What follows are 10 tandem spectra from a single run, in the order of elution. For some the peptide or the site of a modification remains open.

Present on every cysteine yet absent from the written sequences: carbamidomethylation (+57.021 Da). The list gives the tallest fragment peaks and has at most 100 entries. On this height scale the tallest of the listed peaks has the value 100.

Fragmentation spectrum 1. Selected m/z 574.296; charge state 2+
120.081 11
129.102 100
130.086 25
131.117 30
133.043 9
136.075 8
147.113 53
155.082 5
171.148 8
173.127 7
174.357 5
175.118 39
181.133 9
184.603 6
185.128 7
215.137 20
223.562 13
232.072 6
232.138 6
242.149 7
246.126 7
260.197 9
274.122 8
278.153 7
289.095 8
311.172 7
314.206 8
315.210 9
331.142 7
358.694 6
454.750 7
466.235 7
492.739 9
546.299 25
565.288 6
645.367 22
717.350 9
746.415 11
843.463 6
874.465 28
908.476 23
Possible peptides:
1. ICQTVGVNTR, 90%
Precursor neutral mass: 1146.577 Da
Labelled peaks: 175.12 y1, 546.30 y5, 645.37 y6, 746.42 y7, 274.12 b2, 246.13 a2, 565.29 prec-H2O^2, 133.04 immonium C(cam)

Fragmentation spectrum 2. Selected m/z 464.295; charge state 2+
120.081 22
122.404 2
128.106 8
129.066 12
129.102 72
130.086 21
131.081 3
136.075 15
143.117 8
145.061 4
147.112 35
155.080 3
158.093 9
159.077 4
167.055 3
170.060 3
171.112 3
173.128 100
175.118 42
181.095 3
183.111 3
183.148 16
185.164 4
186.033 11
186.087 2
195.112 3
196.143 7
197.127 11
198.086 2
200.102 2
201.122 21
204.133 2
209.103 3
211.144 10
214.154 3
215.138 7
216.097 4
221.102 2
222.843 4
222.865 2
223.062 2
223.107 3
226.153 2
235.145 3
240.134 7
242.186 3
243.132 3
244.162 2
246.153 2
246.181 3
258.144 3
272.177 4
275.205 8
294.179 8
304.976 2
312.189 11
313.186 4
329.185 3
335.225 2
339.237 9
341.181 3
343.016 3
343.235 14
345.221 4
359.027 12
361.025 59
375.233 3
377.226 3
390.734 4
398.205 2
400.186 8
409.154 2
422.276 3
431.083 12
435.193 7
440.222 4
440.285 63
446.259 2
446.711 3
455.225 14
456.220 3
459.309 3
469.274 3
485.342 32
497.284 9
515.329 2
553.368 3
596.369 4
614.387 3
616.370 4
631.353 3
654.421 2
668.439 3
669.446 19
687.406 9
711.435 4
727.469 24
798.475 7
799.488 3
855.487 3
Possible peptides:
1. TVIEPLKK, 60%
Precursor neutral mass: 926.575 Da
Labelled peaks: 147.11 y1, 275.21 y2, 485.34 y4, 614.39 y5, 727.47 y6, 201.12 b2, 129.10 y1-H2O, 130.09 y1-NH3, 596.37 y5-H2O, 183.11 b2-H2O, 173.13 a2, 339.24 int(PLK)
Likely also present: AGSGTLPPVK (2+), giving 129.07 b2, 216.10 b3, 246.18 y2, 343.24 y3, 440.29 y4, 553.37 y5, 711.44 y7, 855.49 y9

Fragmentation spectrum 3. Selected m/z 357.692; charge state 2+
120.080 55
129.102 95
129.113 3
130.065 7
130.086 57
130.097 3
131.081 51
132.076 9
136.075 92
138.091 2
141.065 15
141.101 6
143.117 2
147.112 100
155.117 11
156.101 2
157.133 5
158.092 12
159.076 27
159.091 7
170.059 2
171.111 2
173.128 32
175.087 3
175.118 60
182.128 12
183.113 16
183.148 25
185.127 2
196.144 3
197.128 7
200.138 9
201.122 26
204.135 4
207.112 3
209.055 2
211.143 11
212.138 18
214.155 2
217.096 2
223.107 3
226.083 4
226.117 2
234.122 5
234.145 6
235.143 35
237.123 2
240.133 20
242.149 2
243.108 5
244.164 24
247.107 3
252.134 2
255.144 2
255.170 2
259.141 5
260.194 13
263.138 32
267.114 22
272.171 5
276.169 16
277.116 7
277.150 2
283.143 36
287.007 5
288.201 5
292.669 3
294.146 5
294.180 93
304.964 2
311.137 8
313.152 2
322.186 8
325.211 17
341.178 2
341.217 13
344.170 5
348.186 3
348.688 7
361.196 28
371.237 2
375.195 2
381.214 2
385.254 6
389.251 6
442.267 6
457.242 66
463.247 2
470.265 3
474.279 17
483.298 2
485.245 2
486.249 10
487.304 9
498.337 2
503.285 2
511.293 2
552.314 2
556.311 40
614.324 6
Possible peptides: unknown
Precursor neutral mass: 713.369 Da

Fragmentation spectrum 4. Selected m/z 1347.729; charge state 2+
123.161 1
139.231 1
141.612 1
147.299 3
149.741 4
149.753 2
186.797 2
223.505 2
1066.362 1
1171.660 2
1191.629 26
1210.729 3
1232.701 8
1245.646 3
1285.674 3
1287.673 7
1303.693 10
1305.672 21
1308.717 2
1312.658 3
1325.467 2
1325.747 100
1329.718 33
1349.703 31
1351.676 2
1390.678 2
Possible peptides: no confident match
Precursor neutral mass: 2693.443 Da

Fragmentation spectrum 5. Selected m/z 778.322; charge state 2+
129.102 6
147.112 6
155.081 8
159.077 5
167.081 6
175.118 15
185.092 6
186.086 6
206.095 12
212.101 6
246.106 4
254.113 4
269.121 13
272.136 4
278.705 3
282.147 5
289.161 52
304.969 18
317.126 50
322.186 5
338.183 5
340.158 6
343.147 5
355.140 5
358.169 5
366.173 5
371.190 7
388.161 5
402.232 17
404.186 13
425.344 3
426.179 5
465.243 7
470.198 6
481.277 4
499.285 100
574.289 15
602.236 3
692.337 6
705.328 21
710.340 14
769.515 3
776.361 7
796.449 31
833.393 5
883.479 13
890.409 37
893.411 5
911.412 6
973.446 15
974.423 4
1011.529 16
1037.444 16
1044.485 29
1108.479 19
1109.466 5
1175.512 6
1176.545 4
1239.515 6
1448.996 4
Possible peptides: unidentified
Precursor neutral mass: 1554.629 Da

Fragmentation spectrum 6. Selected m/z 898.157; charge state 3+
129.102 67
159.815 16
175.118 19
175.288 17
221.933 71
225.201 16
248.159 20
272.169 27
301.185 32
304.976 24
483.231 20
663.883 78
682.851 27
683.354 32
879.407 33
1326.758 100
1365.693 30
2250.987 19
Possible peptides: not identified
Precursor neutral mass: 2691.449 Da

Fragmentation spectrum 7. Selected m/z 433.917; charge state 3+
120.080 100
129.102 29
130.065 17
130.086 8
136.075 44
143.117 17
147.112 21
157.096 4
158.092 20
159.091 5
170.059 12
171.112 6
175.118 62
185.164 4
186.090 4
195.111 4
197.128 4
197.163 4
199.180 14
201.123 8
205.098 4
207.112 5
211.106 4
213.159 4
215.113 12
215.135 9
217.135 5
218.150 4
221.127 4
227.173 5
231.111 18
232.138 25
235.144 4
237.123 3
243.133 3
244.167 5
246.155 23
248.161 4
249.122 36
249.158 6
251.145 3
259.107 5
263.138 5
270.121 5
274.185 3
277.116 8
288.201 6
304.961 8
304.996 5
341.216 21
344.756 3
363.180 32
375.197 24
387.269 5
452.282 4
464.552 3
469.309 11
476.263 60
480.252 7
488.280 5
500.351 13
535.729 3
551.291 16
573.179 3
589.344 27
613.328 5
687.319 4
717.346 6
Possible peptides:
1. KWEGDAILIVR, 55%
2. KINLLNDLEAR isolated at M+1, 20%
Precursor neutral mass: 1298.729 Da
Labelled peaks, taking the likeliest candidate: 175.12 y1, 274.19 y2, 387.27 y3, 500.35 y4, 158.09 b2^2, 159.09 immonium W

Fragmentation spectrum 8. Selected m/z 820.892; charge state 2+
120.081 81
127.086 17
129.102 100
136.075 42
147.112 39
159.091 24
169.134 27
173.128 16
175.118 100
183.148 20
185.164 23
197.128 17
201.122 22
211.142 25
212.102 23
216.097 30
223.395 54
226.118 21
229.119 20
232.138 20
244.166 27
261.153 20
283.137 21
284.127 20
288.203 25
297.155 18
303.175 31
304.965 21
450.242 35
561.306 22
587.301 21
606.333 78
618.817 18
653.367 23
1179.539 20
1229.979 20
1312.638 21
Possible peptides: no peptide assigned
Precursor neutral mass: 1639.769 Da

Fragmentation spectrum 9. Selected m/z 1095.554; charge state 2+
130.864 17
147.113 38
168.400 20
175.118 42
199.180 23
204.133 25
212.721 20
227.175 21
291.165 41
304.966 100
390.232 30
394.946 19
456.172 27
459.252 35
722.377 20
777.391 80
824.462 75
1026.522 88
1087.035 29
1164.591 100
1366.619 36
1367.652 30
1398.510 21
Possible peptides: not identified
Precursor neutral mass: 2189.093 Da

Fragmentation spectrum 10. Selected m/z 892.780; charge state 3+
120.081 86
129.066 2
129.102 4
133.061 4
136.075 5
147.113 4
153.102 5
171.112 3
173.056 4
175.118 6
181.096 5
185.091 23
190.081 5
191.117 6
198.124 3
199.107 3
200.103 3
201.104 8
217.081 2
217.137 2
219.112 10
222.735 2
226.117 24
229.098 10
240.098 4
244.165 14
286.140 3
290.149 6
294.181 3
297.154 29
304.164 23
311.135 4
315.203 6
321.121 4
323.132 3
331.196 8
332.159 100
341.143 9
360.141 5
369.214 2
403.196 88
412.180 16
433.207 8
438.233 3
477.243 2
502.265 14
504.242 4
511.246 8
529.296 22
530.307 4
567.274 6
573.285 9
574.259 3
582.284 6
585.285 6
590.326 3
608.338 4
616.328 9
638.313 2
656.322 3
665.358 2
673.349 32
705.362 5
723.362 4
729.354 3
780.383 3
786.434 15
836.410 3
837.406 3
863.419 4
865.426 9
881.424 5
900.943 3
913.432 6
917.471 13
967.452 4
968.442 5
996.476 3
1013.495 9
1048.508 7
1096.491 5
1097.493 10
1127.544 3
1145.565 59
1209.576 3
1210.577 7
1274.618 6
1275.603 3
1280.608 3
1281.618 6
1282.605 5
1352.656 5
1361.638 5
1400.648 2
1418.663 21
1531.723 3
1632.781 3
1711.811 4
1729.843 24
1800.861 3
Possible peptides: unassigned
Precursor neutral mass: 2675.318 Da
A peptide near this m/z would explain some peaks: DTSGAAALEMMSQAMIR (2+), giving 175.12 y1, 217.08 b2, 836.41 y7, 967.45 y8, 1096.49 y9, 1209.58 y10, 1280.61 y11

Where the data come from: The sample was obtained from Mus musculus. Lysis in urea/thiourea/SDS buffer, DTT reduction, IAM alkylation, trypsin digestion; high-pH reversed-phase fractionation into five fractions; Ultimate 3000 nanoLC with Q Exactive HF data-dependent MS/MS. Sample details: material: male germ cells; fraction: fraction 3. The digesting enzyme was trypsin. Precursors were fragmented using HCD; instrument: Q Exactive HF.